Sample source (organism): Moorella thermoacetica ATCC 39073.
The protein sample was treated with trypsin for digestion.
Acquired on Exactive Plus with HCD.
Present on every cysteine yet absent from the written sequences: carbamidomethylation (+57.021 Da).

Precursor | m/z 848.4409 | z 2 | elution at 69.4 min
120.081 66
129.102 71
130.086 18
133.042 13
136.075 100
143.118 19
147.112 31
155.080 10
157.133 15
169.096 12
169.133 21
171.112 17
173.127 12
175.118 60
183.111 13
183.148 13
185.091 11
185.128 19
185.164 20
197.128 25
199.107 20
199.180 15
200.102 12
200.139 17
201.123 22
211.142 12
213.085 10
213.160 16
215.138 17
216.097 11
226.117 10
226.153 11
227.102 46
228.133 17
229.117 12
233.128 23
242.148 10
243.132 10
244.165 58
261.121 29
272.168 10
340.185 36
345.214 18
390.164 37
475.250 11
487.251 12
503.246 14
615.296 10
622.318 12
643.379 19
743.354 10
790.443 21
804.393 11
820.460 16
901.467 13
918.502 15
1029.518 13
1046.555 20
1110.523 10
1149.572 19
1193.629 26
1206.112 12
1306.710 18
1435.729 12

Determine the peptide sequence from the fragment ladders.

At charge 2+, a precursor m/z of 848.4409 gives a neutral mass of 1694.867 Da.

y ladder as read from the C-terminus, with water plus a proton (19.018) as the base:
y1 147.112: +128.094 = K
y2 244.165: +97.053 = P
y3 345.214: +101.049 = T
y(n) 643.379: +298.165 = a gap, not read here
y(n) 790.443: +147.064 = F
y(n) 918.502: +128.059 = Q
y(n) 1046.555: +128.053 = Q
y(n) 1193.629: +147.074 = F
y(n) 1306.710: +113.081 = L/I
Step from the final y ion to the whole peptide (MH+): 389.16 = a gap, not read here

Stepping through the b ions from the N-terminus, beginning from a proton (1.007):
b2 261.121: +260.114 = a gap (could be L/I + M(+15.99), or P + Y, in either order)
b3 390.164: +129.043 = E
b4 503.246: +113.082 = L/I
b(n) 1110.523: +607.277 = a gap, not read here

Given the precursor mass, the b ion at 1110.523 and the y ion at 643.379 break bonds that are 57.02 apart: G
Given the precursor mass, the b ion at 1110.523 and the y ion at 345.214 break bonds that are 241.14 apart: a gap (could be L/I + Q, in either order)

What the steps support is [gap 260.114]ELFQQFG[gap 241.14]TPK; they leave the rest open. L is written for L/I.

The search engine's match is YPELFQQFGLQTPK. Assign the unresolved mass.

- YP: calculated 260.116, observed 260.114
- LQ: calculated 241.143, observed 241.14
The peptide's calculated mass is 1694.867 Da.

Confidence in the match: 0.99
Identified fragments:
136.08 Y immonium
129.10 y1-H2O
120.08 F immonium
244.17 y2
227.10 int(PE)
390.16 b3
340.19 int(PEL)
147.11 y1
261.12 b2
1193.63 y10
233.13 a2
790.44 y7
199.11 int(TP)
1046.56 y9
143.12 int(GL-CO)
643.38 y6
345.21 y3
130.09 y1-NH3
1306.71 y11
215.14 int(EL-CO)
171.11 int(GL)
918.50 y8
503.25 b4
901.47 y8-NH3
487.25 int(PELF)
226.15 y2-H2O
475.25 a4
243.13 int(EL)
1110.52 b9
242.15 int(LQ)